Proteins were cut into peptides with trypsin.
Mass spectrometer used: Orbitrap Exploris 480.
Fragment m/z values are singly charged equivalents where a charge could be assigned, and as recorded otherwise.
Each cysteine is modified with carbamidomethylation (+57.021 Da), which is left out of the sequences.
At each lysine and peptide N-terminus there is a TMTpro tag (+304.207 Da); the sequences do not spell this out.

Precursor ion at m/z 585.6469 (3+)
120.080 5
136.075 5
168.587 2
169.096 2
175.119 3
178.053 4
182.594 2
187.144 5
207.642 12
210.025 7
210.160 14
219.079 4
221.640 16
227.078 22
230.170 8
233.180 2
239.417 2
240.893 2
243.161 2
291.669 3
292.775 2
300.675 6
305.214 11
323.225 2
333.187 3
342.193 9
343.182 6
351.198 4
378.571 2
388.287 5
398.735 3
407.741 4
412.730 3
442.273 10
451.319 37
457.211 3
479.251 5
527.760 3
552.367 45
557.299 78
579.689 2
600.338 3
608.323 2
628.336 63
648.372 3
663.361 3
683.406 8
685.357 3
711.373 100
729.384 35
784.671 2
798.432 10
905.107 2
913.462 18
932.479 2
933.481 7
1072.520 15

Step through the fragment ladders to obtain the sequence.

The precursor appears at m/z 585.6469 with charge 3+; its neutral mass is 1753.919 Da.

y-ion ladder, read starting at the C-terminus, from H2O plus a proton (19.018):
y1 451.319: +432.301 = K(+304.21)
y2 552.367: +101.048 = T
y3 683.406: +131.039 = M
y4 798.432: +115.026 = D
y5 913.462: +115.030 = D
How far from the last y ion to MH+? 841.46 = residues left unassigned

b series read N-terminus first; origin at a proton (1.007):
b1 442.273: +441.266 = H with the terminal +304.21
b2 557.299: +115.026 = D
b3 628.336: +71.037 = A
b4 729.384: +101.048 = T
b(n) 1072.520: +343.136 = residues left unassigned
From the final b ion to the full peptide (MH+, water subtracted): 664.40 = residues left unassigned

Joining the ladders at b 729.384 and y 913.462: 113.09 = L/I

The peptide HDATIDDMTK is the match, with a theoretical mass of 1753.917 Da. The steps do not tell L from I, so the letters chosen there are not shown by the ladders.

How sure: 0.99
Identified fragments:
| m/z | ion |
|---|---|
| 221.640 | b(1)^2 |
| 305.214 | whole tag |
| 412.730 | b(5)-H2O^2 |
| 442.273 | b(1) |
| 451.319 | y(1) |
| 479.251 | b(6)^2 |
| 527.760 | b(7)-H2O^2 |
| 552.367 | y(2) |
| 557.299 | b(2) |
| 600.338 | a(3) |
| 628.336 | b(3) |
| 683.406 | y(3) |
| 711.373 | b(4)-H2O |
| 729.384 | b(4) |
| 798.432 | y(4) |
| 913.462 | y(5) |
| 1072.520 | b(7) |